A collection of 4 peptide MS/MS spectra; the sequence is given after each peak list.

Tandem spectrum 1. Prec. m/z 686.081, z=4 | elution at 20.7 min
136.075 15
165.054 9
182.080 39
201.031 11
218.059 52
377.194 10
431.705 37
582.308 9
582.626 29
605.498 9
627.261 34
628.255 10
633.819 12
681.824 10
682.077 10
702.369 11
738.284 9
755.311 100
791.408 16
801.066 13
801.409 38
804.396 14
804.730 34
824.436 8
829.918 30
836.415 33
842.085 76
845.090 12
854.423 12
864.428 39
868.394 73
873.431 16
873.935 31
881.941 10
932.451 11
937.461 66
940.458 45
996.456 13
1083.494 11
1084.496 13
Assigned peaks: 182.080 is y1 +Y | 627.261 is y4 +REC[+57.0215] | 755.311 is y5 +Q | 868.394 is y6 +L | 996.456 is y7 +Q | 1083.494 is y8 +S | 940.458 is y15++ | 804.396 is y19+++ | 842.085 is y20+++ +I | 218.059 is b2 +GC[+57.0215] | 702.369 is b6 | 431.705 is b7++ +C[+57.0215] | 829.918 is b14++ | 873.431 is b15++ +S | 582.626 is b15+++ | 937.461 is b16++ +Q | 738.284 is y5-NH3 | 864.428 is b15-H2O++ | 681.824 is p-NH3++++ | 136.075 is imm(Y) | 682.077 is p-NH3++++ M+1 | 804.730 is y19+++ M+1 | 873.935 is b15++ M+1 | 1084.496 is y8 M+1
Putative IDs:
1) GC[+57.0215]ISRKC[+57.0215]PAIREMVSQLQREC[+57.0215]Y (confidence 0.90)
Modifications: carbamidomethylation on C2, carbamidomethylation on C7 and carbamidomethylation on C21
Measured neutral mass: 2740.295 Da

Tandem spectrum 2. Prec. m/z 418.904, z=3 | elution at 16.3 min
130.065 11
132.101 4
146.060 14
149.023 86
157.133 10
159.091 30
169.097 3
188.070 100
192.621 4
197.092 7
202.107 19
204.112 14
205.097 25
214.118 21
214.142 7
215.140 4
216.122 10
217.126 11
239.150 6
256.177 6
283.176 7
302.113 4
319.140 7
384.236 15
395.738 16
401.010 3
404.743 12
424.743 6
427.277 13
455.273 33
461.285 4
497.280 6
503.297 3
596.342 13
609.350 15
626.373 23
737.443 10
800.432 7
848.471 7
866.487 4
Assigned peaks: 205.097 is y1 +W | 800.432 is y7 | 256.177 is b2 +VR | 384.236 is b3 +Q | 192.621 is b3++ | 455.273 is b4 +A | 609.350 is b6 +PG | 737.443 is b7 +K | 404.743 is b8++ +A | 461.285 is b9++ +L | 239.150 is b2-NH3 | 395.738 is b8-H2O++ | 427.277 is a4 | 283.176 is internal-PGK | 596.342 is internal-PGKALE | 159.091 is imm(W)
Putative IDs:
1) VRQAPGKALEW (confidence 0.99)
Modifications: none
Measured neutral mass: 1253.690 Da

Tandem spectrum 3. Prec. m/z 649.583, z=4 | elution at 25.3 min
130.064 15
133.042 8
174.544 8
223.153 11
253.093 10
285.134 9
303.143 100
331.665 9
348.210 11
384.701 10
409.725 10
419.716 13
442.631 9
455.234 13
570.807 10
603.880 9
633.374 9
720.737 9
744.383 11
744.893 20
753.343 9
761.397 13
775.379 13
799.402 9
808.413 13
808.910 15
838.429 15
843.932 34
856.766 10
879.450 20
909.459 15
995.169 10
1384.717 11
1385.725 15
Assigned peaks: 303.143 is y2 +HF | 775.379 is y6 | 744.383 is y12++ | 808.413 is y13++ +Q | 843.932 is y14++ +A | 879.450 is y15++ +A | 838.429 is b7 | 419.716 is b7++ | 909.459 is b8 +A | 455.234 is b8++ | 285.134 is y2-H2O | 799.402 is y13-H2O++ | 253.093 is internal-HD | 133.042 is imm(C(cam)) | 808.910 is y13++ M+1
Putative IDs:
1) LKHDLC[+57.0215]AAAQENTRVIVEMIHF (confidence 0.90)
Modifications: carbamidomethylation on C6
Measured neutral mass: 2594.303 Da

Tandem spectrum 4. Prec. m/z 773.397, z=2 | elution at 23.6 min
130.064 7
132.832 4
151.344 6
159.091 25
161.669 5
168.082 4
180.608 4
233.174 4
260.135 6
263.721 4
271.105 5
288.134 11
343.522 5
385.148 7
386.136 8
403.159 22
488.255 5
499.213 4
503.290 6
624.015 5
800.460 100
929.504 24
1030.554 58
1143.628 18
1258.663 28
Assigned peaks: 503.290 is y5 | 800.460 is y8 +PSI | 929.504 is y9 +E | 1030.554 is y10 +T | 1143.628 is y11 +I | 1258.663 is y12 +D | 288.134 is b2 +WT | 403.159 is b3 +D | 385.148 is b3-H2O | 260.135 is a2 | 159.091 is imm(W)
Putative IDs:
1) WTDITEPSIGRASL (confidence 0.90)
Modifications: none
Measured neutral mass: 1544.779 Da

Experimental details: The digesting enzyme was chymotrypsin. Measured on Q Exactive (HCD).